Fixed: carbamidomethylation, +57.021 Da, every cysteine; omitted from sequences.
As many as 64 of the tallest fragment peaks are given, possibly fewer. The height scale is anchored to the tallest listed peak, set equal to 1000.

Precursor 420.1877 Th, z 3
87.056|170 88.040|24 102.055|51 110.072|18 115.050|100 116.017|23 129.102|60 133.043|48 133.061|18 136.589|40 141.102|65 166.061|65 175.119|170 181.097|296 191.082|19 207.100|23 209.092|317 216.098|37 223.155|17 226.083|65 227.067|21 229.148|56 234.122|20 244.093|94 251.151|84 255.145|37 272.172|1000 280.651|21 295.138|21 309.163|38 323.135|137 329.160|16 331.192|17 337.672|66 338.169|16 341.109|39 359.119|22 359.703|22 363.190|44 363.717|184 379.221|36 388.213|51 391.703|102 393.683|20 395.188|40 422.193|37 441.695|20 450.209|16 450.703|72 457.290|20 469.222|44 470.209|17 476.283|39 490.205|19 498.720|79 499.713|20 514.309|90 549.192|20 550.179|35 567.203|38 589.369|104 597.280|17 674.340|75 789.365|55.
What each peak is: 175.119 -> y1+; 272.172 -> y2+; 136.589 -> y2++; 514.309 -> y3+; 674.340 -> y4+; 337.672 -> y4++; 789.365 -> y5+; 395.188 -> y5++; 255.145 -> y2-NH3+; 329.160 -> y4-NH3++; 450.703 -> y6-H2O++; 209.092 -> b2-H2O+; 323.135 -> b3-H2O+; 567.203 -> b5-H2O+; 102.055 -> a1+; 216.098 -> internal NE-CO; 226.083 -> internal NE-H2O; 244.093 -> internal NE; 341.109 -> internal NED-H2O; 359.119 -> internal NED; 87.056 -> immonium N; 88.040 -> immonium D; 133.043 -> immonium C(cam)
Likeliest peptide: EPNEDCK[GG]PR [very high]
Modified residues: a diglycine remnant of ubiquitin on K7
Molecular formula: C49H79N17O20S
Monoisotopic mass: 1257.5408 Da
Matched intensity: 58%
Bond coverage: 5 of 8
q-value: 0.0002
Observed mass: 1257.541 Da
Order not shown by the fragments: E1-E4

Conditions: Sample species: Mus musculus. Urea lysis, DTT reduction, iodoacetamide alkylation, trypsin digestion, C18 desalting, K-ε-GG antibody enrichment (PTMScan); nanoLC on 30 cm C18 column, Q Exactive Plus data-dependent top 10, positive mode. Experimental condition: material: macrophages; treatment: interleukin-4; extract: K-ε-GG ubiquitin remnant peptide enrichment. Cleaved with trypsin. Fragmented using HCD.